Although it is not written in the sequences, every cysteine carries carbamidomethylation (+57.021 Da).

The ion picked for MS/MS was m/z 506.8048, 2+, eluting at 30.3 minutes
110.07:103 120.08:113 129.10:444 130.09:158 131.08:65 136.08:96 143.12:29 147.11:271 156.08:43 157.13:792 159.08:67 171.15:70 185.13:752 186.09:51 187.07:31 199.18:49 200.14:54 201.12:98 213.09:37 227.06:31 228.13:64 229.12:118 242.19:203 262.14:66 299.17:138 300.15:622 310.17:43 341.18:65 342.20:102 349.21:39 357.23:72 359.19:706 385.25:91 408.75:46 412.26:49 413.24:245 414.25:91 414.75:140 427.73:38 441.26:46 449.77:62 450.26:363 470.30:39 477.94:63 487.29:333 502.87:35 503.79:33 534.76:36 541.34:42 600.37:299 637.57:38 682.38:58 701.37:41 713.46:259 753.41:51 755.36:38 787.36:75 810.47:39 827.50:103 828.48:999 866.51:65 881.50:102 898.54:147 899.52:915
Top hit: IAN[Deamidated]LLKPDK [99%]
Precursor error: -1.4 ppm | Bond coverage: 8 of 8 | Order not shown by the fragments: none
Interpreted peaks: 147.11 = y1, 262.14 = y2, 359.19 = y3, 487.29 = y4, 600.37 = y5, 713.46 = y6, 357.23 = y6^2, 828.48 = y7, 414.75 = y7^2, 899.52 = y8, 450.26 = y8^2, 185.13 = b2, 300.15 = b3, 413.24 = b4, 129.10 = y1-18, 130.09 = y1-17, 341.18 = y3-18, 810.47 = y7-18, 881.50 = y8-18, 441.26 = y8-18^2, 157.13 = a2, 385.25 = a4, 159.08 = int. AN[Deamidated]-28, 187.07 = int. AN[Deamidated], 201.12 = int. N[Deamidated]L-28, 213.09 = int. PD, 229.12 = int. N[Deamidated]L, 242.19 = int. LK, 342.20 = int. N[Deamidated]LL

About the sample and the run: Species: Homo sapiens. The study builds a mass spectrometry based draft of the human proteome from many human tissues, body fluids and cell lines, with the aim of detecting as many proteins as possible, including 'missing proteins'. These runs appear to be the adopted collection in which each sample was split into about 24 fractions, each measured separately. Protein cleavage by trypsin. Fragmentation type: HCD.